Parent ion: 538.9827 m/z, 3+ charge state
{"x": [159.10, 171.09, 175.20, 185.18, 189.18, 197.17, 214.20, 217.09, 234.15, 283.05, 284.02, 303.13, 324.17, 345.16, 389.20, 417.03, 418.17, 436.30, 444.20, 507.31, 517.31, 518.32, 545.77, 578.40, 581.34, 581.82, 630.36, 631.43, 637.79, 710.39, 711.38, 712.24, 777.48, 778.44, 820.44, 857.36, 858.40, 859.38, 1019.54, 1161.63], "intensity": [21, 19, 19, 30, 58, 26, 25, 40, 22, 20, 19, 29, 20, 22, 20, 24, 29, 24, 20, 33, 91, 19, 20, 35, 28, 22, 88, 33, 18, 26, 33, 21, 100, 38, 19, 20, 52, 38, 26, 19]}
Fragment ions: y2 +RK = 303.13, y3 +D = 418.17, y4 +V = 517.31, y5 +I = 630.36, y6 +F = 777.48, y6²⁺ = 389.20, y8 +NQ = 1019.54, y9²⁺ +A = 545.77, y10 +A = 1161.63, y10²⁺ = 581.34, y11²⁺ +L = 637.79, b3²⁺ +QLV = 171.09, b7 = 710.39, y7-H2O²⁺ = 444.20, b3-NH3 = 324.17, b4-H2O = 436.30, b5-H2O = 507.31, b6-H2O = 578.40, b8-H2O = 820.44, a2 = 214.20, y4 M+1 = 518.32, y5 M+1 = 631.43, y6 M+1 = 778.44
Candidate: QLVLAANQFIVDRK
Posterior probability: 99%
Lower-ranked matches: none in contention
Mods: none
Monoisotopic mass: 1613.9253 Da
Backbone bonds with an ion: 10 of 13
Source protein: Glycogen debranching enzyme, putative (Tery_2589, Q111N8)
Protein positions: 327-340
Measured neutral mass: 1613.926 Da
Order taken from the database: Q1-V3, R13-K14

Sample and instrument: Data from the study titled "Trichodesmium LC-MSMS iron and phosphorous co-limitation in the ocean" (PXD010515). Taxon: Trichodesmium erythraeum IMS101. Conditions of this sample: strain: IMS101. Digestion enzyme: trypsin. Mass spectrometer: Orbitrap Fusion. Fragments were measured at unit resolution, so match them within 0.5 m/z.